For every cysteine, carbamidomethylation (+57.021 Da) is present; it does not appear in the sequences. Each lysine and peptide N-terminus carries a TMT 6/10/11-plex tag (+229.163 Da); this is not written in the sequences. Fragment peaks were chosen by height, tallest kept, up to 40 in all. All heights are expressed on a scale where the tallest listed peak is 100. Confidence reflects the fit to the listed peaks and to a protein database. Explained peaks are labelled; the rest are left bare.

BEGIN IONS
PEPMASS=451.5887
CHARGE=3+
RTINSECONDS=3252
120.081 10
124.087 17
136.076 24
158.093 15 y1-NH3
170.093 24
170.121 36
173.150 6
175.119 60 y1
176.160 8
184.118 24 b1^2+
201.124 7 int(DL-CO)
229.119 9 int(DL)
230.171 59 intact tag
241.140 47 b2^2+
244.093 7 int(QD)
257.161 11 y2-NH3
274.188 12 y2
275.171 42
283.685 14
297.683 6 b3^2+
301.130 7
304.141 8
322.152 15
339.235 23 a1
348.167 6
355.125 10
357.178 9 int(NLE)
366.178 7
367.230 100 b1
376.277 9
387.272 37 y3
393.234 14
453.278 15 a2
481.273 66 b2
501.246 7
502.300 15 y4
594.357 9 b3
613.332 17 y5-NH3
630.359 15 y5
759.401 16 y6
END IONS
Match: HNLEQDLVR 0.99
Theoretical neutral mass: 1351.7411 Da | Intensity explained: 69% | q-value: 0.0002 | From protein: Serine/threonine-protein kinase TAO1 (Taok1, Q5F2E8) | Order not fixed by the main ion series: none

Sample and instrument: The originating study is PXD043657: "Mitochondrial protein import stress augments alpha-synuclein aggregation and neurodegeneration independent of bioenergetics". Sample from Mus musculus. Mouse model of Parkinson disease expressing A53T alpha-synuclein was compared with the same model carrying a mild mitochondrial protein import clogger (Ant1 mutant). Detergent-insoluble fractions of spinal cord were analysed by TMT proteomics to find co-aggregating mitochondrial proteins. Enzymatic digestion was performed using trypsin. What were the spectra measured on? Orbitrap Fusion Lumos.